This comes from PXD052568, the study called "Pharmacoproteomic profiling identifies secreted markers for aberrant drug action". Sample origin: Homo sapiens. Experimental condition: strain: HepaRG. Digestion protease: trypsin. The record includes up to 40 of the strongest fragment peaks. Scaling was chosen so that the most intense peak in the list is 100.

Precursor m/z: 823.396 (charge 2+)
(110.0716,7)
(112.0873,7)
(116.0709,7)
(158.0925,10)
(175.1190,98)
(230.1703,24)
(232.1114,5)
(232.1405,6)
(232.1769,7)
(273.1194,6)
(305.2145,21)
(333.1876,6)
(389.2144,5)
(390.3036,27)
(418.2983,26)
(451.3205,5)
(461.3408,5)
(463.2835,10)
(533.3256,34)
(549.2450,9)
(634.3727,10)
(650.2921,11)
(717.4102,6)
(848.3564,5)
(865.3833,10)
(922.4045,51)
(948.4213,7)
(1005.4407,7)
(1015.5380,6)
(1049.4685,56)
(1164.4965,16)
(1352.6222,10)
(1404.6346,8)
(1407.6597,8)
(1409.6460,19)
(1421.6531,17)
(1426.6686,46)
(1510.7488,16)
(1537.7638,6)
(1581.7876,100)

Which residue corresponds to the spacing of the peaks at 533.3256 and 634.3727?
The two peaks differ by 101.0471; this matches threonine (T), residue mass 101.0477.

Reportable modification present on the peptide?
Yes. Modification list: a TMTpro tag on the N-terminus, oxidation on M4 and carbamidomethylation on C8.

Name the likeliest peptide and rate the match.
[+304.2071]-LDTM[+15.9949]NTTC[+57.0215]VDR [99%]

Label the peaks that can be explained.
112.0873 = immonium R-NH3, 158.0925 = y1-NH3, 175.1190 = y1, 273.1194 = y2-NH3, 305.2145 = cleaved tag, 389.2144 = y3, 390.3036 = a1, 418.2983 = b1, 533.3256 = b2, 549.2450 = y4, 634.3727 = b3, 650.2921 = y5, 717.4102 = b4-CH4SO, 848.3564 = y7-NH3, 865.3833 = y7, 948.4213 = y8-CH4SO, 1049.4685 = y9-CH4SO, 1164.4965 = y10-CH4SO

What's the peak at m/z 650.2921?
It is y5 at m/z 650.2921: the last 5 residues (TCVDR), charge 1+.

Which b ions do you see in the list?
b1, b2 and b3.